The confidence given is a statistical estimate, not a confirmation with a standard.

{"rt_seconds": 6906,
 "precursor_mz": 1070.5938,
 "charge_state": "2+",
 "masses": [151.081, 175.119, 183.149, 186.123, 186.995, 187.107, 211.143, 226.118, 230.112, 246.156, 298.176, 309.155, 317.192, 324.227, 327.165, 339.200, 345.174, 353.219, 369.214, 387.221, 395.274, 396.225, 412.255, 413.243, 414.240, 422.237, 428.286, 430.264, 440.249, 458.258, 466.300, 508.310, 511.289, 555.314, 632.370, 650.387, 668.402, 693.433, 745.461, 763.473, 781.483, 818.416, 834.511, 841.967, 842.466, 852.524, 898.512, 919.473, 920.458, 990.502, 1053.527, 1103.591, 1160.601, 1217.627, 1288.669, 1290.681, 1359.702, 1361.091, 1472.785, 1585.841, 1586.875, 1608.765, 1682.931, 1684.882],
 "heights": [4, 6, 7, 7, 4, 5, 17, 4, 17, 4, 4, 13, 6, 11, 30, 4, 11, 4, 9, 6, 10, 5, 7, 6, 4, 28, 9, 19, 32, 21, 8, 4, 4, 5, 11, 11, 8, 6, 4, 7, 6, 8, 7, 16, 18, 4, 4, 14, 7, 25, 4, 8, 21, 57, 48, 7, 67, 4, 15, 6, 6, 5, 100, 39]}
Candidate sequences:
- AATTLPLIAAGGIATGEAMLAAR	99%
Mods: none; Precursor mass error: +0.4 ppm; Order not shown by the fragments: A1-T4, G16-L20
Fragment matches: 1682.93 is y18 | 1359.70 is y15 | 1217.63 is y13 | 1288.67 is y14 | 440.25 is b5-H2O | 327.17 is b4-H2O | 990.50 is y10 | 458.26 is b5 | 1160.60 is y12 | 430.26 is a5 | 842.47 is y18 2+ iso1 | 230.11 is int(ATG) | 211.14 is int(LP) | 841.97 is y18 2+ | 1472.79 is y16 | 919.47 is y9 | 345.17 is b4 | 650.39 is b7-H2O | 324.23 is int(LPL) | 1103.59 is y11 | 818.42 is y8 | 466.30 is int(PLIAA) | 668.40 is b7 | 834.51 is b9-H2O | 763.47 is b8-H2O | 183.15 is int(LP-CO) | 175.12 is y1 | 413.24 is y4-NH3 | 781.48 is b8 | 317.19 is y3 | 387.22 is int(ATTL) | 555.31 is b6 | 898.51 is y19 2+ | 246.16 is y2 | 852.52 is b9 | 226.12 is b3-H2O

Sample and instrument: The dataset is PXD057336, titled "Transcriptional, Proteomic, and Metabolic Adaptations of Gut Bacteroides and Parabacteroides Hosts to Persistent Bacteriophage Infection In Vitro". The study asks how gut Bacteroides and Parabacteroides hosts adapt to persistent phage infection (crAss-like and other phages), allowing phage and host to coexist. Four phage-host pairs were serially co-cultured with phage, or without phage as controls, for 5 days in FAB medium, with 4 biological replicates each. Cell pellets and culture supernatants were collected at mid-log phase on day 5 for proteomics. Protease used: trypsin. MS/MS on Orbitrap Exploris 480, fragmentation by HCD.